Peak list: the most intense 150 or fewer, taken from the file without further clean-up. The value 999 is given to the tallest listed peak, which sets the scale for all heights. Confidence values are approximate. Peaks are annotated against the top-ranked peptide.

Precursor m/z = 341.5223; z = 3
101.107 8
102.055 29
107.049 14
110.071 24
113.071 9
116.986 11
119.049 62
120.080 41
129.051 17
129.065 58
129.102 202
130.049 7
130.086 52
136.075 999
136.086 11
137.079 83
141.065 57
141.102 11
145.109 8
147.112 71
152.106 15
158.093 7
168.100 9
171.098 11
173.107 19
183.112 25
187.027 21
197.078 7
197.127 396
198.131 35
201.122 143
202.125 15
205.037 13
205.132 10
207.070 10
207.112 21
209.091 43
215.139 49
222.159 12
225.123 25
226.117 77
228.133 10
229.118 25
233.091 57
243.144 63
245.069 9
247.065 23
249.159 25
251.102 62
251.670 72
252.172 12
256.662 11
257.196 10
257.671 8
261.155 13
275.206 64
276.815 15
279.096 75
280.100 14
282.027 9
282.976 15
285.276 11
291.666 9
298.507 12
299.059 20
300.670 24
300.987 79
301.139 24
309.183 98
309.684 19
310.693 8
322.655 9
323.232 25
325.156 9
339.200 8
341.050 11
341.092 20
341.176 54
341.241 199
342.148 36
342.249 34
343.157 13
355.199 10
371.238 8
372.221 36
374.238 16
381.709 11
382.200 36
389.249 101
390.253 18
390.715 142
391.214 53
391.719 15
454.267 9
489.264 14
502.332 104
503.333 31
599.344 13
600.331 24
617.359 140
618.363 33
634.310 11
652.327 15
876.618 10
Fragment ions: 147.112 [y1 +K] | 275.206 [y2 +K] | 389.249 [y3 +N] | 502.332 [y4 +L] | 251.670 [y4 2+] | 617.359 [y5 +D] | 309.183 [y5 2+] | 390.715 [y6 2+ +Y] | 298.507 [y7 3+ +L] | 634.310 [b5] | 129.102 [y1-H2O] | 130.086 [y1-NH3] | 257.196 [y2-H2O] | 371.238 [y3-H2O] | 372.221 [y3-NH3] | 599.344 [y5-H2O] | 600.331 [y5-NH3] | 300.670 [y5-NH3 2+] | 381.709 [y6-H2O 2+] | 382.200 [y6-NH3 2+] | 225.123 [b2-H2O] | 102.055 [a1] | 215.139 [a2] | 201.122 [internal DL-CO] | 228.133 [internal LN] | 229.118 [internal DL] | 243.144 [internal NK] | 251.102 [internal YD-CO] | 279.096 [internal YD] | 343.157 [internal DLN] | 101.107 [immonium K] | 136.075 [immonium Y] | 137.079 [immonium Y M+1] | 202.125 [internal DL-CO M+1] | 252.172 [y4 2+ M+1] | 280.100 [internal YD M+1] | 309.684 [y5 2+ M+1] | 390.253 [y3 M+1] | 391.214 [y6 2+ M+1] | 391.719 [y6 2+ M+2] | 503.333 [y4 M+1] | 618.363 [y5 M+1]
Sequence: ELYDLNKK
Match confidence: firm
Mods: none
Chemical formula: C46H75N11O15
Monoisotopic mass: 1021.5444 Da
Precursor mass error: +0.6 ppm
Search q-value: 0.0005
Measured neutral mass: 1021.545 Da
Residues whose order the peaks leave open: none

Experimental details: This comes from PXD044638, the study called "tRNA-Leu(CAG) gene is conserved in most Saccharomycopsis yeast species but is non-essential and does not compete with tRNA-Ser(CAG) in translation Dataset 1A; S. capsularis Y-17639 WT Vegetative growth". The sample analysed here came from Saccharomycopsis capsularis. The sample: strain: NRRL Y-17639; genotype: wild type; material: cells; medium: YPD agar; time: vegetative growth, 3 days. Digestion: trypsin. Instrument: Q Exactive; fragmentation: HCD.